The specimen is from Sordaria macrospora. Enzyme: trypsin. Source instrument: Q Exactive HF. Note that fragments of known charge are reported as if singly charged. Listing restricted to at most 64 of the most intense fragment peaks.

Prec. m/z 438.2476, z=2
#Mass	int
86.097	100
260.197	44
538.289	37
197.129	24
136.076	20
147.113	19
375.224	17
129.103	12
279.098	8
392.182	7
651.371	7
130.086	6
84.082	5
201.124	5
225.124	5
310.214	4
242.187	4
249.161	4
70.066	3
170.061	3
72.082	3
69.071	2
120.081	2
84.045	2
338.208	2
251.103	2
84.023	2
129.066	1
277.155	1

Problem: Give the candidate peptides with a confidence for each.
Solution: [Gln->pyro-Glu]-QLIYDLK
Probability correct: 99%

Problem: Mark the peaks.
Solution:
  147.113 y1
  260.197 y2
  375.224 y3
  538.289 y4
  651.371 y5
  225.124 b2
  338.208 b3
  129.103 y1-18
  130.086 y1-17
  242.187 y2-18
  84.045 a1
  197.129 a2
  310.214 a3
  249.161 internal IY-28
  251.103 internal YD-28
  277.155 internal IY
  279.098 internal YD
  392.182 internal IYD
  84.082 imm(K-17)
  86.097 imm(L/I)
  136.076 imm(Y)